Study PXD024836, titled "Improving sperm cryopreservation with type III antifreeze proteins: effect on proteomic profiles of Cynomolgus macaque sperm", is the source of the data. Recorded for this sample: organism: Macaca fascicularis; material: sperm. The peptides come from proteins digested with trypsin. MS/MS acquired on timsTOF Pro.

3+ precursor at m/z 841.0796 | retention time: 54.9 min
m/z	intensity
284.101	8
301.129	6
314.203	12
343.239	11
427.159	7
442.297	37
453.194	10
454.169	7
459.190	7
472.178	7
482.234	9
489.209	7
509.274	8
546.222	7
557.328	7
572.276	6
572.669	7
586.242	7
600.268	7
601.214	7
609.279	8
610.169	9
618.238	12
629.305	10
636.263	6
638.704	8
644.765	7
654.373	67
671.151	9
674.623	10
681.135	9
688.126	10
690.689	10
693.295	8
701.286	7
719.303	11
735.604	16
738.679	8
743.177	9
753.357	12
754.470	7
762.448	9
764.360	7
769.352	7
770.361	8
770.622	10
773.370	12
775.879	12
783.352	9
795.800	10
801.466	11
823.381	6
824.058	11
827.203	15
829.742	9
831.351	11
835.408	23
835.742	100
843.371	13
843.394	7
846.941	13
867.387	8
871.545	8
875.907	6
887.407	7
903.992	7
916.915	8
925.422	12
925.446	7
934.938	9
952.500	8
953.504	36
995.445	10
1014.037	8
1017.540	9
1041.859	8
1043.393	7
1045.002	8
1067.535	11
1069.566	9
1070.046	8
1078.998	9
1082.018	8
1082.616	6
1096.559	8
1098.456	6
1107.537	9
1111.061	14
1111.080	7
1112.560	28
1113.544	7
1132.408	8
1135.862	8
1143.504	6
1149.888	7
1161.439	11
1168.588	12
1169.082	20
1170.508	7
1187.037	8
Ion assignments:
343.239	y_3 +PVK
442.297	y_4 +V
557.328	y_5 +D
654.373	y_6 +P
952.500	y_17²⁺
1067.535	y_19²⁺ +TE
1111.080	y_20²⁺ +S
301.129	b_2 +WN
489.209	b_4 +ST
618.238	b_5 +E
831.351	b_7 +VN
284.101	b_2-NH3
472.178	b_4-NH3
601.214	b_5-NH3
875.907	b_15-H2O²⁺
925.446	b_16-H2O²⁺
835.408	parent-NH3³⁺
Proposed sequence: WNSTEVNELHETLQSVPDVPVK - 90%
Mods: none; Elemental formula: C111H173N29O38; Theoretical neutral mass: 2520.2496 Da; Share of listed intensity explained: 22%; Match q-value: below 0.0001; Neutral mass: 2520.217 Da